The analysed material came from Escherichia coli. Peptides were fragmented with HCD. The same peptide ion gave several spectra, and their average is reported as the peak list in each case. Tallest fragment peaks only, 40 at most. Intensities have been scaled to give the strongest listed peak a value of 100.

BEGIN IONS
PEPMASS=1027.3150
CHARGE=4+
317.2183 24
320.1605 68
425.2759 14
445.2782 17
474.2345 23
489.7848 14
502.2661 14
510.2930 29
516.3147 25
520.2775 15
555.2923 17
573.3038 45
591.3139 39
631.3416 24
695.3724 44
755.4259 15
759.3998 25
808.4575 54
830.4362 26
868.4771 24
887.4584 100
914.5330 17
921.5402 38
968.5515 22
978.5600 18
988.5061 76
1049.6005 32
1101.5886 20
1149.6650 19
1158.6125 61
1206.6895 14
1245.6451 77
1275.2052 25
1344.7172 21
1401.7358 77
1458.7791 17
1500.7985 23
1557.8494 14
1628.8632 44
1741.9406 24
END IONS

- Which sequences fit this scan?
  TAFVTAPLLTSLEGGVPVVVDGQIIGAVGVSGLTGAQDAQVAK
Confidence: 99%
Other contenders: n/a

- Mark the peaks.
  * 317.2183 = y3
* 445.2782 = y4
* 516.3147 = y5
* 631.3416 = y6
* 759.3998 = y7
* 830.4362 = y8
* 887.4584 = y9
* 988.5061 = y10
* 1101.5886 = y11
* 1158.6125 = y12
* 1245.6451 = y13
* 1500.7985 = y16
* 1628.8632 = y18
* 1741.9406 = y19
* 1275.2052 = y27^2+
* 320.1605 = b3
* 520.2775 = b5
* 591.3139 = b6
* 914.5330 = b9
* 1458.7791 = b15
* 1557.8494 = b16
* 502.2661 = b5-H2O
* 573.3038 = b6-H2O
* 425.2759 = int(PLLT)
* 510.2930 = int(PVVVD)

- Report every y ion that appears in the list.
  y3, y4, y5, y6, y7, y8, y9, y10, y11, y12, y13, y16, y18, y19 and y27.

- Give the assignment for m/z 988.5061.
  m/z 988.5061 is assigned as y10, that is, the last 10 residues (TGAQDAQVAK), charge 1+.

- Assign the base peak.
  m/z 887.4584 is y9: the last 9 residues (GAQDAQVAK), charge 1+.